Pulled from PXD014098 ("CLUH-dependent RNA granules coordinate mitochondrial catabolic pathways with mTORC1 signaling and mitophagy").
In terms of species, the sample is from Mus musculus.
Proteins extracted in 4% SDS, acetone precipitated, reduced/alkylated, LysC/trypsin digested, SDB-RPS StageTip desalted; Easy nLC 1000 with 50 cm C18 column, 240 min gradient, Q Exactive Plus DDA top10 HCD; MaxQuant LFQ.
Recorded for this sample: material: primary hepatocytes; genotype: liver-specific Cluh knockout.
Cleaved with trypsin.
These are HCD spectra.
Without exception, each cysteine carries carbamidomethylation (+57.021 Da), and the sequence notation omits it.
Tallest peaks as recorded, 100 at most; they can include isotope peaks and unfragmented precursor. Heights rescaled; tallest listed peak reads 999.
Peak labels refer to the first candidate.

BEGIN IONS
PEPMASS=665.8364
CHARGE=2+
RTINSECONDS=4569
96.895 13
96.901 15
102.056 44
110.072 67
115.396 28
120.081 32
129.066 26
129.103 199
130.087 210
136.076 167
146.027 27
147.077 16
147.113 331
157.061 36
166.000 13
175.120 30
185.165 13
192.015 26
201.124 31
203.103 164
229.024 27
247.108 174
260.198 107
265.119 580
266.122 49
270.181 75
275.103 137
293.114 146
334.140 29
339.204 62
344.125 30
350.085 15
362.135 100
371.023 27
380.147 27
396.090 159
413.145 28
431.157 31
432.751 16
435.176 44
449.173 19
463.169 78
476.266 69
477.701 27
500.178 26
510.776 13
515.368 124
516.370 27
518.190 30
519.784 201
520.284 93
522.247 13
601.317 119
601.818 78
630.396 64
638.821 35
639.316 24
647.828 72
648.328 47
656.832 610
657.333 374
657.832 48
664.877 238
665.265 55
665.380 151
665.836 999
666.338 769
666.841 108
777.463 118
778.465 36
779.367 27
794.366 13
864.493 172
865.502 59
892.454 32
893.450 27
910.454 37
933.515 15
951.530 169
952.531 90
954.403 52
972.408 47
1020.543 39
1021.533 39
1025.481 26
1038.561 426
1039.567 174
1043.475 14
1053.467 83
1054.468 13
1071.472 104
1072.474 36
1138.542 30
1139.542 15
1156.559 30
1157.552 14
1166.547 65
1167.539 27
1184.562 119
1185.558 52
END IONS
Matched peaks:
y1 +K: 147.113
y2 +I: 260.198
y4 +RV: 515.368
y5 +D: 630.396
y6 +F: 777.463
y7 +S: 864.493
y7^2: 432.751
y8 +S: 951.530
y8^2: 476.266
y9 +S: 1038.561
y9^2: 519.784
y10^2 +Y: 601.317
b2 +EY: 293.114
b3 +S: 380.147
b8: 972.408
b9 +V: 1071.472
b10 +I: 1184.562
y1-H2O: 129.103
y1-NH3: 130.087
y8-H2O: 933.515
y9-H2O: 1020.543
y9-NH3: 1021.533
y9-H2O^2: 510.776
b2-H2O: 275.103
b3-H2O: 362.135
b4-H2O: 449.173
b8-H2O: 954.403
b8-H2O^2: 477.701
b9-H2O: 1053.467
b10-H2O: 1166.547
a1: 102.056
a2: 265.119
a9: 1043.475
a10: 1156.559
prec-H2O^2: 656.832
prec^2: 665.836
Imm-F: 120.081
Imm-Y: 136.076
a2 M+1: 266.122
y4 M+1: 516.370
y9^2 M+1: 520.284
y10^2 M+1: 601.818
prec-H2O^2 M+1: 657.333
prec-H2O^2 M+2: 657.832
prec^2 M+1: 666.338
prec^2 M+2: 666.841
y6 M+1: 778.465
y7 M+1: 865.502
y8 M+1: 952.531
y9 M+1: 1039.567
b9-H2O M+1: 1054.468
b9 M+1: 1072.474
b10 M+1: 1185.558
What it could be:
- EYSSSFDRVIK | secure
Mods: none
Elemental formula: C59H91N15O20
Precursor error: +1.3 ppm
Share of listed intensity explained: 78%
Bonds covered: 10 of 10
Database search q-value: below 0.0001
Organism: Mus musculus
Measured neutral mass: 1329.658 Da
Stretches of unproven order: none